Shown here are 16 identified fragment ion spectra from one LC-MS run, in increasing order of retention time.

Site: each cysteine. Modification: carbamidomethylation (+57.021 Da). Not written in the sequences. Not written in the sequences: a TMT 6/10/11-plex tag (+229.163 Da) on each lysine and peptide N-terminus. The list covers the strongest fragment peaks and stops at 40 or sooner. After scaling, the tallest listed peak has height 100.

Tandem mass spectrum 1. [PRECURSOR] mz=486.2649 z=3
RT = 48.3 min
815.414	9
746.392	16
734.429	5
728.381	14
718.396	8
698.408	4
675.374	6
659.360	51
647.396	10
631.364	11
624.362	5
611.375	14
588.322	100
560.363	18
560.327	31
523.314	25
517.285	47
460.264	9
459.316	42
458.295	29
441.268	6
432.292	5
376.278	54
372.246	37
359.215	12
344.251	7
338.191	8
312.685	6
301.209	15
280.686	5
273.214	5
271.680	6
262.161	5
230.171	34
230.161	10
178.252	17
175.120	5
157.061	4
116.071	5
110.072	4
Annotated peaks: y2-64^2 230.161, whole tag 230.171, y2^2 262.161, y3-64^2 280.686, y3^2 312.685, b1 359.215, y1 376.278, y2-64 459.316, b2 460.264, b3 517.285, y2 523.314, a4 560.327, y3-64 560.363, b4 588.322, y3 624.362, a5 631.364, y4-64 647.396, b5 659.360, a6 718.396, b6-18 728.381, y5-64 734.429, b6 746.392, b7-18 815.414
Top hit: ETGAASSTM(ox)K [0.99]
Mods: oxidation on M9
Intensity explained: 75%
From protein: Uncharacterized protein (Dhaf_2990, B8FYU0)
Stretches of unproven order: none

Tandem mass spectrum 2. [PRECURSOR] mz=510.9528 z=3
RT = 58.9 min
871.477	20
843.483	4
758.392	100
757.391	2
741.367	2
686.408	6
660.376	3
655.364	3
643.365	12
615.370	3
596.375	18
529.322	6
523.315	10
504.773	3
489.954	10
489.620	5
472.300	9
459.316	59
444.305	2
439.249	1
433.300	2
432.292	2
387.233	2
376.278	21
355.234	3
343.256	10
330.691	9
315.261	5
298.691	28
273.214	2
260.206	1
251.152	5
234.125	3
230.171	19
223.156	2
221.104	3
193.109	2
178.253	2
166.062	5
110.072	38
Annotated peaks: imm H 110.072, internal-IH-28 223.156, whole tag 230.171, internal-IH 251.152, y3-64^2 298.691, a1 315.261, y3^2 330.691, b1 343.256, y4-64^2 355.234, y1 376.278, y4^2 387.233, a2 444.305, y2-64 459.316, b2 472.300, precursor-64^3 489.620, b7^2 504.773, y2 523.315, b3 529.322, y3-64 596.375, a4 615.370, b4 643.365, y3 660.376, b5-17 741.367, b5 758.392, a6 843.483, b6 871.477
Top hit: IEGNDIHM(ox)K [0.99]
Mods: oxidation on M8
Intensity explained: 90%
From protein: Formate dehydrogenase (Dhaf_1509, B8FP36)
Stretches of unproven order: none

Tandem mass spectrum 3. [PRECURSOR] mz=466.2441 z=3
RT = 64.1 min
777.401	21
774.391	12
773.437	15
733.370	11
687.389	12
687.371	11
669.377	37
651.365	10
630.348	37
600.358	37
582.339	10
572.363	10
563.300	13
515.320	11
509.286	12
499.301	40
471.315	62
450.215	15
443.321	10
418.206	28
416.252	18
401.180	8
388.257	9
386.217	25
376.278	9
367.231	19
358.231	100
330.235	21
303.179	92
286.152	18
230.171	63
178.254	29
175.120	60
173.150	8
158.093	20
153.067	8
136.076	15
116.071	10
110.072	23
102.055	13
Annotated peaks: imm E 102.055, y1-17 158.093, y1 175.120, whole tag 230.171, y2-17 286.152, y2 303.179, a1 330.235, b1 358.231, y3-64 386.217, a2 443.321, y3 450.215, b2 471.315, y4-64 499.301, y4 563.300, a3 572.363, b3 600.358, b4-18 669.377, b4 687.389, y6-64 733.370
Top hit: QLESM(ox)LM(ox)QR [0.99]
Mods: oxidation on M5 and oxidation on M7
Intensity explained: 67%
From protein: Protein translocase subunit SecY (secY, B8G1Y6)
Stretches of unproven order: none

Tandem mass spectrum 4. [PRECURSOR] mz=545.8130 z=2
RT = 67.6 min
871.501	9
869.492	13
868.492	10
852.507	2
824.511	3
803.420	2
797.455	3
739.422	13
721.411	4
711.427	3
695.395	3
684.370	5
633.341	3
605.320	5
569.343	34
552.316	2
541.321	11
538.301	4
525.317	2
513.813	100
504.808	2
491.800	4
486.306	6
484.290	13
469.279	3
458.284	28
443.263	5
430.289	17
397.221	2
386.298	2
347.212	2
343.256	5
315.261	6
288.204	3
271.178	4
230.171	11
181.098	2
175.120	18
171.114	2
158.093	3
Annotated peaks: y1-17 158.093, y1 175.120, whole tag 230.171, y2-17 271.178, y2 288.204, a1 315.261, b1 343.256, a2 430.289, b2 458.284, y4-17 469.279, y4 486.306, precursor-64^2 513.813, b3-64 541.321, y5-64 569.343, b3 605.320, y5 633.341, y6-64 684.370, b5-64 739.422, b5 803.420, b6-64 852.507
Top hit: LDM(ox)PTIR [0.99]
Mods: oxidation on M3
Intensity explained: 76%
From protein: Anaerobic ribonucleoside-triphosphate reductase (Dhaf_0351, B8G1P5)
Stretches of unproven order: P4-T5

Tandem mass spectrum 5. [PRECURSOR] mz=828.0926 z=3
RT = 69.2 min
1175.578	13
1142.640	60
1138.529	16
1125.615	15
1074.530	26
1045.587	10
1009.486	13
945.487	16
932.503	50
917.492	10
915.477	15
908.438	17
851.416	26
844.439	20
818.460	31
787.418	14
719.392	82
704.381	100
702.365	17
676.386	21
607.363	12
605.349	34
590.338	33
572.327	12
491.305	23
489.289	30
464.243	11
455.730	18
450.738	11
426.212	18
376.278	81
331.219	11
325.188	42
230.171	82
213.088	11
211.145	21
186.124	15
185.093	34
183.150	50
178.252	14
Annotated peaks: internal-PI-28 183.150, internal-PI 211.145, whole tag 230.171, internal-PIN 325.188, b1 331.219, y1 376.278, b3 489.289, y2 491.305, b4-18 572.327, b4 590.338, y3 605.349, a5 676.386, y4-17 702.365, b5 704.381, y4 719.392, b6-64 787.418, y5 818.460, b7-64 844.439, b6 851.416, b7 908.438, y6-17 915.477, y6 932.503, b8-64 945.487, b8 1009.486, y7 1045.587, b9-64 1074.530, y8-17 1125.615, b9 1138.529, y8 1142.640, b10-64 1175.578
Top hit: TGTTNM(ox)GTETTPINVNNDK [0.99]
Mods: oxidation on M6
Intensity explained: 86%
From protein: Putative cell wall binding repeat 2-containing protein (Dhaf_4483, B8FWI6)
Stretches of unproven order: G2-T3

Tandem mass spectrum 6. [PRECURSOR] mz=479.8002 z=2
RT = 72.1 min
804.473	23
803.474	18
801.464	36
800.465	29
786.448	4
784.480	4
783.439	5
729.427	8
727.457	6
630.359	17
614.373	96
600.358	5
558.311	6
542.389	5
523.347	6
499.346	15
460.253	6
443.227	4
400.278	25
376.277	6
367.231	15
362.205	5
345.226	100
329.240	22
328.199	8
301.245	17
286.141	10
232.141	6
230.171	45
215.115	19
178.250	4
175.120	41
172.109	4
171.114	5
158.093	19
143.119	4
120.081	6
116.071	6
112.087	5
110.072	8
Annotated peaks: imm R-17 112.087, internal-AV-28 143.119, y1-17 158.093, internal-AV 171.114, y1 175.120, y2-17 215.115, whole tag 230.171, y2 232.141, internal-AVD 286.141, a1 301.245, y3-17 328.199, b1 329.240, y3 345.226, b2 400.278, y4-17 443.227, y4 460.253, b3 499.346, b4 614.373, y6 630.359, b5 727.457, b6 784.480
Top hit: VAVDLGR [0.99]
Mods: only the fixed ones
Intensity explained: 71%
From protein: cysteine-S-conjugate beta-lyase (Dhaf_4223, B8FUG0)
Stretches of unproven order: none

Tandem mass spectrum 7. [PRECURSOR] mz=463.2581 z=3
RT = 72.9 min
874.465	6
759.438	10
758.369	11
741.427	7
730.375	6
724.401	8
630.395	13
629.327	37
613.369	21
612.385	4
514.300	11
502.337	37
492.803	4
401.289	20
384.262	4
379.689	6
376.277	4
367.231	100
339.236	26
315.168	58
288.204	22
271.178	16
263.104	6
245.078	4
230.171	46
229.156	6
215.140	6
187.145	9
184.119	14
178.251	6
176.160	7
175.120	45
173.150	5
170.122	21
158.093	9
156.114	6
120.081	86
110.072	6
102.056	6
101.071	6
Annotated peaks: imm Q 101.071, imm E 102.056, imm H 110.072, imm F 120.081, y1-17 158.093, y1 175.120, b1^2 184.119, internal-TL-28 187.145, internal-TL 215.140, whole tag 230.171, internal-DE 245.078, internal-FD 263.104, y2-17 271.178, y2 288.204, b3^2 315.168, a1 339.236, b1 367.231, b4^2 379.689, y3-17 384.262, y3 401.289, y4 502.337, b2 514.300, y5-18 612.385, y5-17 613.369, b3 629.327, y5 630.395, a4 730.375, y6-18 741.427, b4 758.369, y6 759.438, y7 874.465
Top hit: HFDEQTLLR [0.99]
Mods: only the fixed ones
Intensity explained: 91%
From protein: Glutamyl-tRNA(Gln) amidotransferase subunit A (gatA, B8FXM3)
Stretches of unproven order: none

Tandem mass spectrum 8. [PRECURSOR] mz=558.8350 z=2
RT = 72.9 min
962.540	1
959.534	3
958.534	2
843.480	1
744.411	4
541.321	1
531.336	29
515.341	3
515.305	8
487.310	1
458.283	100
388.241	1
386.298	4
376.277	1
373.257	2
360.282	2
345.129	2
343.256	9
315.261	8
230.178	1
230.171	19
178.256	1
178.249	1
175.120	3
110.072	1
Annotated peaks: y1 175.120, whole tag 230.171, y3 373.257, b2 388.241, b5 744.411, b6 843.480
Top hit: ASLQDVVR [0.90]
Mods: only the fixed ones
Intensity explained: 15%
From protein: Membrane dipeptidase (Dhaf_3100, B8G062)
Stretches of unproven order: A1-S2, L3-D5

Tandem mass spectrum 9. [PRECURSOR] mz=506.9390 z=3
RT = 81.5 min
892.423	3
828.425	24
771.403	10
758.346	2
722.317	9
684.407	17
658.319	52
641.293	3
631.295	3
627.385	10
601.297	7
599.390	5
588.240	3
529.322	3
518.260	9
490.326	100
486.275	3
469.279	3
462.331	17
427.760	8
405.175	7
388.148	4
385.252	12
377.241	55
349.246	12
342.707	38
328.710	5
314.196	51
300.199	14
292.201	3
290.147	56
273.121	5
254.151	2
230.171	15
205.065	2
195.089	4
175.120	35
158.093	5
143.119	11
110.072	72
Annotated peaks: imm H 110.072, y1-17 158.093, y1 175.120, internal-HG 195.089, internal-GM(ox) 205.065, whole tag 230.171, y2-17 273.121, y2 290.147, b3^2 314.196, b4^2 342.707, a1 349.246, b1 377.241, y3-17 388.148, y3 405.175, b6^2 427.760, a2 462.331, b2 490.326, y4 518.260, a3 599.390, y5-64 601.297, b3 627.385, y6-64 658.319, b4 684.407, y6 722.317, y7-64 771.403, y8-64 828.425, y8 892.423
Top hit: FIHGIGM(ox)LDDR [0.99]
Mods: oxidation on M7
Intensity explained: 90%
From protein: CheW protein (Dhaf_1611, B8FPD4)
Stretches of unproven order: none

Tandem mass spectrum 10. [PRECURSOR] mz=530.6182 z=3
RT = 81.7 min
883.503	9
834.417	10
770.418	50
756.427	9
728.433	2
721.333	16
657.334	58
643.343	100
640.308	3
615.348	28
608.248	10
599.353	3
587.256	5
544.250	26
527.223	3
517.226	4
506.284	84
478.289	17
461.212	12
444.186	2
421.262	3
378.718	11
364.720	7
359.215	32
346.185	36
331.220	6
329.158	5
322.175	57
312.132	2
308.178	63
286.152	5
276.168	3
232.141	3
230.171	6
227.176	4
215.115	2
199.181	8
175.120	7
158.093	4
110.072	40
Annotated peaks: imm H 110.072, y1-17 158.093, y1 175.120, internal-II-28 199.181, y2-17 215.115, internal-II 227.176, whole tag 230.171, y2 232.141, b3^2 322.175, y3-17 329.158, a1 331.220, y3 346.185, b1 359.215, b4^2 378.718, y4-17 444.186, y4 461.212, a2 478.289, b2 506.284, y5-64 544.250, y5 608.248, a3 615.348, b3 643.343, y6-64 657.334, y6 721.333, a4 728.433, b4 756.427, y7-64 770.418, y7 834.417, y8-64 883.503
Top hit: EFHIILM(ox)DNGR [0.99]
Mods: oxidation on M7
Intensity explained: 87%
From protein: 4Fe-4S ferredoxin-type domain-containing protein (Dhaf_3083, B8G045)
Stretches of unproven order: none

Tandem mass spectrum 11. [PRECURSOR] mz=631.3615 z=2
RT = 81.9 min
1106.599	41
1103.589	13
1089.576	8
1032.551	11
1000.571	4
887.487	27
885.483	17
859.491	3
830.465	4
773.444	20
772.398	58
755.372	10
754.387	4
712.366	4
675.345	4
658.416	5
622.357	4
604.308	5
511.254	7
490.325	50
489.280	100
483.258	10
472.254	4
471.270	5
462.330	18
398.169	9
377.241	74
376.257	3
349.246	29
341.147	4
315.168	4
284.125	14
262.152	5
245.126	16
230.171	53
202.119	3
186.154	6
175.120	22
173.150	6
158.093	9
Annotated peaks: y1-17 158.093, y1 175.120, whole tag 230.171, y2-17 245.126, y2 262.152, internal-PAD 284.125, internal-GGIS 315.168, internal-PADG 341.147, a1 349.246, b1 377.241, internal-PADGG 398.169, a2 462.330, y5-18 471.270, y5-17 472.254, y5 489.280, b2 490.325, internal-PADGGI 511.254, y6 604.308, precursor-18^2 622.357, b4 658.416, y7 675.345, y8-18 754.387, y8-17 755.372, y8 772.398, b5 773.444, b6 830.465, a7 859.491, y9 885.483, b7 887.487, b8 1000.571
Top hit: FIPADGGISR [0.99]
Mods: only the fixed ones
Intensity explained: 85%
From protein: CO-methylating acetyl-CoA synthase (Dhaf_2797, B8FXA2)
Stretches of unproven order: none

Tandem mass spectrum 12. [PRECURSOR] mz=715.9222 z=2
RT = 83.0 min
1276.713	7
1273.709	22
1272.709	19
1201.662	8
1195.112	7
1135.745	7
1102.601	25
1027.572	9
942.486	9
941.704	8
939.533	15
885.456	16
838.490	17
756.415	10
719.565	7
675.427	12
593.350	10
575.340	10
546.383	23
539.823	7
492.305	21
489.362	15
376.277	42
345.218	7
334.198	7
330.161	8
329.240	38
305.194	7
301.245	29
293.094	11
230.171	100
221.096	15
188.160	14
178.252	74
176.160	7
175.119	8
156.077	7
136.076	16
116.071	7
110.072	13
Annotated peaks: imm Y 136.076, whole tag 230.171, a1 301.245, b1 329.240, y1 376.277, y2 489.362, b2 492.305, y3 546.383, b3-18 575.340, b3 593.350, y4 675.427, b4 756.415, y5 838.490, b5 885.456, y6 939.533, b6 942.486, y7 1102.601
Top hit: VYTYEGLK [0.99]
Mods: only the fixed ones
Intensity explained: 59%
From protein: Large ribosomal subunit assembly factor BipA (bipA, B8FWE0)
Stretches of unproven order: none

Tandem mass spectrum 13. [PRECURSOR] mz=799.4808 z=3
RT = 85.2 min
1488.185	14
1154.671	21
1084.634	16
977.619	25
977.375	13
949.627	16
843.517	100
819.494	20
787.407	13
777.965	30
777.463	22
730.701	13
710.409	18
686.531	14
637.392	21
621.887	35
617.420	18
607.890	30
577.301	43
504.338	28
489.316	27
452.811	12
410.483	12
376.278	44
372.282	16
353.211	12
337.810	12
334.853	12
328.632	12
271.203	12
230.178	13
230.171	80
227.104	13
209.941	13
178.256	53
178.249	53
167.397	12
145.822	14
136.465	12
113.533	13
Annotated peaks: whole tag 230.171, a2 372.282, y1 376.278, b5^2 489.316, y2 504.338, internal-PPAPVD 577.301, y3 617.420, b8^2 621.887, y11^2 710.409, b11^2 777.463, b11^2 M+1 777.965, y5 843.517, a5 949.627, b5 977.619, y8 1154.671
Top hit: GLYGKPPAPVDPEIQK [0.90]
Mods: only the fixed ones
Intensity explained: 55%
From protein: Acetyl-CoA carboxylase, biotin carboxyl carrier protein (Dhaf_3508, B8FQ65)
Stretches of unproven order: G1-K5, P6-A8, P9-D11, P12-E13

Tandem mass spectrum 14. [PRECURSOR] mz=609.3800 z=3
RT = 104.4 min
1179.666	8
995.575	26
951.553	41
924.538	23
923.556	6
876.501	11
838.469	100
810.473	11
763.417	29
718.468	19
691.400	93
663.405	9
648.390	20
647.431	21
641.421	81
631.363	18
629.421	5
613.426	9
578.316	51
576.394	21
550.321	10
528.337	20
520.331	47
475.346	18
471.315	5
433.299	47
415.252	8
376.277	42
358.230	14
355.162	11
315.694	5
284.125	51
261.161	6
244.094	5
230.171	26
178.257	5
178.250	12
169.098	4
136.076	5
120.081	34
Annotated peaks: whole tag 230.171, internal-PAD 284.125, internal-PADA 355.162, b1 358.230, y1 376.277, b2 471.315, y2 475.346, b3 528.337, y3 576.394, a4 613.426, y4-18 629.421, b4 641.421, y4 647.431, y5 718.468, b7 924.538, b8 995.575
Top hit: QLGLPADALAATVK [0.99]
Mods: only the fixed ones
Intensity explained: 40%
From protein: Fumarate reductase/succinate dehydrogenase flavoprotein domain protein (Dhaf_1103, B8FZT9)
Stretches of unproven order: P5-D7

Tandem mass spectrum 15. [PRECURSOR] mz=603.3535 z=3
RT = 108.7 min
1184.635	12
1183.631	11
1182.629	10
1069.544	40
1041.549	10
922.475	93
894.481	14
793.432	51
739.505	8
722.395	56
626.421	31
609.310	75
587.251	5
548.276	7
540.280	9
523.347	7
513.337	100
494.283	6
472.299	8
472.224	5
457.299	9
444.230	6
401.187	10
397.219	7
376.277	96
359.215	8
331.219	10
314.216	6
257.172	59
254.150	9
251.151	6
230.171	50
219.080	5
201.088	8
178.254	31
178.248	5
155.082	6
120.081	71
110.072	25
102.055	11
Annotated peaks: imm E 102.055, imm H 110.072, imm F 120.081, internal-AE 201.088, whole tag 230.171, internal-IH 251.151, y2^2 257.172, b1 331.219, y1 376.277, b2 494.283, y2 513.337, b3 609.310, y3 626.421, b4 722.395, y4 739.505, b5 793.432, a6 894.481, b6 922.475, a7 1041.549, b7 1069.544, b8 1182.629, b8 M+1 1183.631, b8 M+2 1184.635
Top hit: TYDIAEFLIHK [0.99]
Mods: only the fixed ones
Intensity explained: 86%
From protein: Glycolate oxidase iron-sulfur subunit (Dhaf_4517, B8FWM0)
Stretches of unproven order: none

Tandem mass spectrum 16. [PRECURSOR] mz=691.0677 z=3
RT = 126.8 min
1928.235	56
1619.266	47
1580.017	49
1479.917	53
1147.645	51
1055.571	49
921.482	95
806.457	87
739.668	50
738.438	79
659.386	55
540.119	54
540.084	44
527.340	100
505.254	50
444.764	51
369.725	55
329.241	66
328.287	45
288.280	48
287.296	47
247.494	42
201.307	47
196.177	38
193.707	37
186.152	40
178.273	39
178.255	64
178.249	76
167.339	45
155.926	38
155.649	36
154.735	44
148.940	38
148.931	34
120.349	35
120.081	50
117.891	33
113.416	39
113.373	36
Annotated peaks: imm F 120.081, b1 329.241, b3 527.340, y6 659.386, b5 738.438, y7 806.457, y8 921.482, y10 1147.645
Top hit: VPTPNVSLIDFVANLSR [0.90]
Mods: only the fixed ones
Intensity explained: 28%
From protein: Glyceraldehyde-3-phosphate dehydrogenase (Dhaf_2756, B8FWG9)
Stretches of unproven order: P2-T3, P4-N5, V6-S7, V12-R17

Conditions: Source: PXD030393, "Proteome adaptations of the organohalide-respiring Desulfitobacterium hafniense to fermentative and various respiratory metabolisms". The sample analysed here came from Desulfitobacterium hafniense DCB-2. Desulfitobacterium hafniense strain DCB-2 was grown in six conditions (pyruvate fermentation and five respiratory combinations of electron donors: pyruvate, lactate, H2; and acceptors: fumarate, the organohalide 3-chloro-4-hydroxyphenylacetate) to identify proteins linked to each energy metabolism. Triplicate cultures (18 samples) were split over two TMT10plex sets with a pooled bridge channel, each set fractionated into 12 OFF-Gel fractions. Protease for the digest: trypsin. These are HCD spectra acquired on Orbitrap Fusion Lumos.